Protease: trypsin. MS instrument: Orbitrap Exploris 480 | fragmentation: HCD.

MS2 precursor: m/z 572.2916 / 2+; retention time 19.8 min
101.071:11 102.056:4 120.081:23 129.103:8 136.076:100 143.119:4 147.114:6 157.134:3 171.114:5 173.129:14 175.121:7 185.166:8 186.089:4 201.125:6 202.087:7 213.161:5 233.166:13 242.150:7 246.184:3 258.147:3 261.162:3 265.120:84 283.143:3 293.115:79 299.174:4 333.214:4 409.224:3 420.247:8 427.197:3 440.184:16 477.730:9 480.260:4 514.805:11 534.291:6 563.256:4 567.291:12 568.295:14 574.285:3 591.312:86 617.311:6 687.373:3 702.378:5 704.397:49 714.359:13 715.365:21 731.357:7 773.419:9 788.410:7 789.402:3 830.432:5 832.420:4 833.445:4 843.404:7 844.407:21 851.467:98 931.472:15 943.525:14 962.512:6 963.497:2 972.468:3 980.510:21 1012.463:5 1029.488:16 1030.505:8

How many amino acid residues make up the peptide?
The peptide has 10 residues.

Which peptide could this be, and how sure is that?
YEFIGNSSVK
Estimated confidence: secure

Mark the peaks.
102.056 -> Imm-E, 120.081 -> Imm-F, 129.103 -> y1-H2O, 136.076 -> Imm-Y, 143.119 -> IG-CO internal, 147.114 -> y1, 171.114 -> IG internal, 233.166 -> FI-CO internal, 246.184 -> y2, 261.162 -> FI internal, 265.120 -> a2, 293.115 -> b2, 333.214 -> y3, 420.247 -> y4, 440.184 -> b3, 534.291 -> y5, 574.285 -> y6-NH3, 591.312 -> y6, 687.373 -> y7-NH3, 704.397 -> y7, 851.467 -> y8, 980.510 -> y9
Probable co-eluting peptide: TVGLAESPLTR, 2+, precursor 572.32. Ions: 175.121 -> y1, 201.125 -> b2, 258.147 -> b3, 702.378 -> y6, 773.419 -> y7, 943.525 -> y9